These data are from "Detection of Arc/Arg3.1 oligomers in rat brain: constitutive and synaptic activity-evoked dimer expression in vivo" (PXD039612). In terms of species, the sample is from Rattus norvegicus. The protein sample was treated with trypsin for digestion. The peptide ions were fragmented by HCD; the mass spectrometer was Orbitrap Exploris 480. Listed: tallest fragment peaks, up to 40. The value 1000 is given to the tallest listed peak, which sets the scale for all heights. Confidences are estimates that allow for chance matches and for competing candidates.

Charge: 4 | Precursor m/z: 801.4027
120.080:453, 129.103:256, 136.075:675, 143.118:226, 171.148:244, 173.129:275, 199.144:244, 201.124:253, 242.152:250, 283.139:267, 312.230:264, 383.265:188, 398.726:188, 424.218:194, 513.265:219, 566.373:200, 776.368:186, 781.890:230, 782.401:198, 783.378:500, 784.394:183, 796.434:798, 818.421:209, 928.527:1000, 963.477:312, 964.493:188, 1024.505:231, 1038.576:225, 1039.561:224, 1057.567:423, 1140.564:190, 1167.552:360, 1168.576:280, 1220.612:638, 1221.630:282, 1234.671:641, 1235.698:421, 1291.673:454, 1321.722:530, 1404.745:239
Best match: VAAELQAGTC(cam)YINNYNVSPVELPFGGYKK, 0.60
Marked peaks:
  796.434 y7
  398.726 y7^2
  1038.576 y9
  1234.671 y11
  1321.722 y12
  963.477 y17^2
  242.152 b3
  129.103 y1-H2O
  143.118 a2
  120.080 immonium F
  136.075 immonium Y